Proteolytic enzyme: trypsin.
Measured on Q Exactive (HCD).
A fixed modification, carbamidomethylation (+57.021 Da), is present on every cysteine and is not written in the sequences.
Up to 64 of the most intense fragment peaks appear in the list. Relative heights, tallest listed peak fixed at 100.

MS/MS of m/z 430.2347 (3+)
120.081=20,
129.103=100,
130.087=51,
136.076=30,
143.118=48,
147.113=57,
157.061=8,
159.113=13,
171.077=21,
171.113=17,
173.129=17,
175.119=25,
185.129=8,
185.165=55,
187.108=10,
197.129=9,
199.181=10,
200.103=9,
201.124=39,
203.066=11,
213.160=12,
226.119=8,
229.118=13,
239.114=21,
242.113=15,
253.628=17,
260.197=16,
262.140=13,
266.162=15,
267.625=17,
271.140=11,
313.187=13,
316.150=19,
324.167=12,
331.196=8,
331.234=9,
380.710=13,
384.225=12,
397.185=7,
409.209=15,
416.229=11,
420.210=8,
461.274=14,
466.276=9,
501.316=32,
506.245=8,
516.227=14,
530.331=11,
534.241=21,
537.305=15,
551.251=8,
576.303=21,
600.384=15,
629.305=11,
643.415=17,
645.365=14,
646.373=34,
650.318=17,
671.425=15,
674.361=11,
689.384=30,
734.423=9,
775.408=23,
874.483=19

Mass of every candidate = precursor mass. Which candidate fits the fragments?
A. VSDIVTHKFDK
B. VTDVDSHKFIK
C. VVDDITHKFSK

A, VSDIVTHKFDK. Matches (b and y ions) = 8 for A, 5 for B and 2 for C.

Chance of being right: 99%
Ions assigned: 147.11 [y1] | 262.14 [y2] | 409.21 [y3] | 537.31 [y4] | 674.36 [y5] | 775.41 [y6] | 874.48 [y7] | 187.11 [b2] | 129.10 [y1-H2O] | 130.09 [y1-NH3] | 159.11 [a2] | 316.15 [SDI internal] | 466.28 [VTHK internal] | 120.08 [immonium F]
Further peaks fit a co-eluting peptide: HTASHILAQAIK/3 at m/z 430.58, with 239.11 [b2] | 260.20 [y2] | 331.23 [y3] | 397.19 [b4] | 530.33 [y5] | 534.24 [b5] | 643.42 [y6]